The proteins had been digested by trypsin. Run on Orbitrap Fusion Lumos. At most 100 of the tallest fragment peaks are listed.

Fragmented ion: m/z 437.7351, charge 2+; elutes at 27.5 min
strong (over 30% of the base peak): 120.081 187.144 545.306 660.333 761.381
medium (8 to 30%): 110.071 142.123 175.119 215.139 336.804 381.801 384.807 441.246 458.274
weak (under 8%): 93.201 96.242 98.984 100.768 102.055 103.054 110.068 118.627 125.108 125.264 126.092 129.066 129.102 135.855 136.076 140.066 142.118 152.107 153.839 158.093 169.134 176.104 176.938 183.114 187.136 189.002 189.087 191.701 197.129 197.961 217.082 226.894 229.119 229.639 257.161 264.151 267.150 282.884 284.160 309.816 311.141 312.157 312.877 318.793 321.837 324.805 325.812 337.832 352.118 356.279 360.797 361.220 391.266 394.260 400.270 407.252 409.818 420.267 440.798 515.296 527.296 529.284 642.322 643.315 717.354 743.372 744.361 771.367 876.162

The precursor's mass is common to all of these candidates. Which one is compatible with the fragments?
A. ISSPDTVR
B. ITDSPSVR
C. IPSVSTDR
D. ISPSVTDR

B - ITDSPSVR. Ion types: b and y; matched: 2 for A, 8 for B, 2 for C and 2 for D.

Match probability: 0.99
Fragment assignments:
158.093 → y1-NH3
175.119 → y1
187.144 → a2
189.087 → internal TD-CO
197.129 → b2-H2O
215.139 → b2
217.082 → internal TD
229.639 → y4^2
257.161 → y2-NH3
264.151 → y5-H2O^2
284.160 → internal PSV
312.157 → b3-H2O
361.220 → y3
441.246 → y4-NH3
458.274 → y4
527.296 → y5-H2O
545.306 → y5
642.322 → y6-H2O
660.333 → y6
743.372 → y7-H2O
744.361 → y7-NH3
761.381 → y7